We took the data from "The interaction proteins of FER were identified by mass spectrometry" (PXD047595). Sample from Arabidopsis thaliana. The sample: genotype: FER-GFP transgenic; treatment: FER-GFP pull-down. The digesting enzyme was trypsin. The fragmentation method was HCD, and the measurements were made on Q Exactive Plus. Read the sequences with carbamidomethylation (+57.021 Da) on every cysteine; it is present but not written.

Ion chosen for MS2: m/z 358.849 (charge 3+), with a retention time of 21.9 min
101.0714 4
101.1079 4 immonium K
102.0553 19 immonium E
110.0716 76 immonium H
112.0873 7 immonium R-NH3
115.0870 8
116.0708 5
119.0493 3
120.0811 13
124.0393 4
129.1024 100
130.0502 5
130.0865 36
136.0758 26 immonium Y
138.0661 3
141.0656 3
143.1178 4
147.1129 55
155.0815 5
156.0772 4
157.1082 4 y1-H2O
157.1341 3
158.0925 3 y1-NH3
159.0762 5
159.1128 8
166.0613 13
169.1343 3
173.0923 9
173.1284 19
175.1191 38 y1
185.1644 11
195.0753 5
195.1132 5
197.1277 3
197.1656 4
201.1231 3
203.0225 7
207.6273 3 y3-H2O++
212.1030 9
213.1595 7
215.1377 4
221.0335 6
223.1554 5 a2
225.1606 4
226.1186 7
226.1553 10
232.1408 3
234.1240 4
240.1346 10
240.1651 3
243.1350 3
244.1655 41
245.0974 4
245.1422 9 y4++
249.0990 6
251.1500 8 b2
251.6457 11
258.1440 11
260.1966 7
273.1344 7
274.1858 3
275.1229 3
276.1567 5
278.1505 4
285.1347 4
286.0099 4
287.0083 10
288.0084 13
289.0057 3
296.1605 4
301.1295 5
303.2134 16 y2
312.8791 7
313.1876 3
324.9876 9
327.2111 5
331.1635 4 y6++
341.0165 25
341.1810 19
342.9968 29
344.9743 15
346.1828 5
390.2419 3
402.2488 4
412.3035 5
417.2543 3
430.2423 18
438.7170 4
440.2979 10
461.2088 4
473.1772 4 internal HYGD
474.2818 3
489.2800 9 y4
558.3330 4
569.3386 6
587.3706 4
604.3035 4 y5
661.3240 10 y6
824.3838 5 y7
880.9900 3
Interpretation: IHYGDGEKR
Probability: 0.85
Mods: none
Molecular formula: C46H71N15O15
Calculated monoisotopic mass: 1073.5254 Da
Share of listed intensity explained: 25%
Cleavages seen: 6 of 8
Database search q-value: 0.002
Neutral mass: 1073.525 Da